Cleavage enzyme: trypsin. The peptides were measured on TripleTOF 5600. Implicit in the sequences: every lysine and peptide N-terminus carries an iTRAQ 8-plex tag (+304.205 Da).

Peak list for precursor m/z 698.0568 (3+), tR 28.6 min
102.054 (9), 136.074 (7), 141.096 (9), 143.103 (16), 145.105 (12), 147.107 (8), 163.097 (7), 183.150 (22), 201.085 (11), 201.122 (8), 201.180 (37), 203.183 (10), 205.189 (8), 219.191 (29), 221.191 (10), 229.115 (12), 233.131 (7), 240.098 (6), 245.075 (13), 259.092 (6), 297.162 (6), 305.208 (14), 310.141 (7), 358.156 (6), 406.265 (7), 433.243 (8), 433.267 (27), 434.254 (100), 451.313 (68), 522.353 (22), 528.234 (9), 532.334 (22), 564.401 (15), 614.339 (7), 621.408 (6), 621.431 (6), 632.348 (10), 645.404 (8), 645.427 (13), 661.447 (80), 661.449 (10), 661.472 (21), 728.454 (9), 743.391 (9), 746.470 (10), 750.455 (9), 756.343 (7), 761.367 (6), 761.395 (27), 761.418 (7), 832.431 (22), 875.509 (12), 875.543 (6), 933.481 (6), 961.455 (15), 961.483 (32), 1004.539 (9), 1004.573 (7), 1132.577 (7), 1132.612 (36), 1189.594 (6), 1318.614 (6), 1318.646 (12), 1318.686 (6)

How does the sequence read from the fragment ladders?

In neutral form, the 3+ precursor at m/z 698.0568 has a mass of 2091.149 Da.

Reading from the C-terminal end, the y series starts at water plus a proton (19.018):
y1 451.313: +432.295 = K(+304.21)
y2 564.401: +113.088 = L/I
y3 661.449: +97.048 = P
From the final y ion to the full peptide (MH+): 1430.71 = unidentified residues

b series, read from the N-terminus, starting from a proton (1.007):
b1 434.254: +433.247 = E with the terminal +304.21
b3 632.348: +198.094 = a gap that could be P + T
b4 761.395: +129.047 = E
b5 832.431: +71.036 = A
b6 961.483: +129.052 = E
b8 1189.594: +228.111 = a gap that could be D + L/I, or E + V, or M + P
b9 1318.646: +129.052 = E

Across the two ladders, b 1318.646 to the complement of y 661.449: 113.07 = L/I

From these steps alone: E[198.094 Da]EAE[228.111 Da]ELPLK. Mass does not tell L from I, so L stands for either.

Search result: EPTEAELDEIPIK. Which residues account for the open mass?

- PT: calculated 198.100, observed 198.094
- LD: calculated 228.111, observed 228.111
The whole peptide comes to 2091.156 Da, against 2091.149 measured.

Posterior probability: 0.99
Fragment annotation:
451.313: y1
564.401: y2
661.449: y3
434.254: b1
632.348: b3
761.395: b4
832.431: b5
961.483: b6
1189.594: b8
1318.646: b9
614.339: b3-H2O
743.391: b4-H2O
406.265: a1
933.481: a6
102.054: immonium E